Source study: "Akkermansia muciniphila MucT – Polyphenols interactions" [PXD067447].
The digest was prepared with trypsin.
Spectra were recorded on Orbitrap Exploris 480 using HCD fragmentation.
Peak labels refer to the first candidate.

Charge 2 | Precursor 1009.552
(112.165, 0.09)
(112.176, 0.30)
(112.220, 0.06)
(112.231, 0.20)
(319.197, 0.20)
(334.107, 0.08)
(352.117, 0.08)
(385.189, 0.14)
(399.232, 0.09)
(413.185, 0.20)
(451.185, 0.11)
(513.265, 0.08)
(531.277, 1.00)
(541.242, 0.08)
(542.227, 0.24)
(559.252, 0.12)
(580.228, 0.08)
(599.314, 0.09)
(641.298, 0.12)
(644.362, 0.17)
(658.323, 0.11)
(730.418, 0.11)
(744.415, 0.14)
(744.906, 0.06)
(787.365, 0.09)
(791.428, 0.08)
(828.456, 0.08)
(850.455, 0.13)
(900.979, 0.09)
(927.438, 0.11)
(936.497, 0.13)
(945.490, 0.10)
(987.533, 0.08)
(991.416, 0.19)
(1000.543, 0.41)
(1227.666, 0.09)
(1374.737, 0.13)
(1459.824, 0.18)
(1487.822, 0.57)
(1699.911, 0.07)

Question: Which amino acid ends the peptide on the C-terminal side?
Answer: Lysine (K).

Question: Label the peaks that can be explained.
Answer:
319.197: y3 +TAK
531.277: y5 +PD
644.362: y6 +L
791.428: y7 +F
399.232: b3 +RIE
599.314: b5 +AE
828.456: b7 +TK
1000.543: b9 +TA
1227.666: b12 +GGL
1374.737: b13 +F
1487.822: b14 +L
744.415: b14^2+
1699.911: b16 +PD
850.455: b16^2+
900.979: b17^2+ +T
936.497: b18^2+ +A
513.265: y5-18
1459.824: a14

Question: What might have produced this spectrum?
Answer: RIEAETKTAGGLFLPDTAK, 99%